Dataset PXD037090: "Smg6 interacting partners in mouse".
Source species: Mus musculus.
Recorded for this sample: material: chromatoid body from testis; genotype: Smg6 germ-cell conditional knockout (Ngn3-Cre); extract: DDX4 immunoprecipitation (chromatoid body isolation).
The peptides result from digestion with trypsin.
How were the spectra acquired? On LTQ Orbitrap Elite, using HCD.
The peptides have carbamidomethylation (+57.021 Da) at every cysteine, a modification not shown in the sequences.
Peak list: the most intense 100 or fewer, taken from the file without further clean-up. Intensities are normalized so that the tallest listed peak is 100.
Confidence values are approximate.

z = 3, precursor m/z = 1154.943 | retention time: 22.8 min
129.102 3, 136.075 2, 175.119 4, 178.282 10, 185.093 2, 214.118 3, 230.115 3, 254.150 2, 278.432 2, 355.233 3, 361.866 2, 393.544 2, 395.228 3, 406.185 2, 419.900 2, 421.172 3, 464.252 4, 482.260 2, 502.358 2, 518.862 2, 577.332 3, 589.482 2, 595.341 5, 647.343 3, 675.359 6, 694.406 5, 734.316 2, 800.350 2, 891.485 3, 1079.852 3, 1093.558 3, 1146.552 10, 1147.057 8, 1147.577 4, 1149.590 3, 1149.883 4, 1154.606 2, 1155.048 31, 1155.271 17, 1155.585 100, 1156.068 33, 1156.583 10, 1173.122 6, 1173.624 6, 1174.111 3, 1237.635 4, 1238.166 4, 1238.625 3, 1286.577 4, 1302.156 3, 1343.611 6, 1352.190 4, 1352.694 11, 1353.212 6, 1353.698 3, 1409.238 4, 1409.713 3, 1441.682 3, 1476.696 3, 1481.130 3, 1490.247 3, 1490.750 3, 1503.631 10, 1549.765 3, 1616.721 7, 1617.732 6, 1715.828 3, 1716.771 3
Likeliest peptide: ILQEYITQEGHKLETGAPRPPATVTNAVSWR (confidence 60%)
Measured neutral mass: 3461.807 Da
Peak assignments: {"175.119": "y1", "1173.122": "y22^2", "1237.635": "y23^2", "1352.190": "y25^2", "1490.247": "y27^2", "355.233": "b3", "647.343": "b5", "136.075": "Imm-Y", "1173.624": "y22^2 M+1", "1352.694": "y25^2 M+1", "1490.750": "y27^2 M+1"}
Probably mixed in: SPPTVLVICGPGNNGGDGLVCAR (2+, m/z 1155.57): b2 185.093, y3 406.185, b5 482.260, b6 595.341, y6 675.359, b7 694.406, y13 1286.577, y14 1343.611, y15 1503.631, y16 1616.721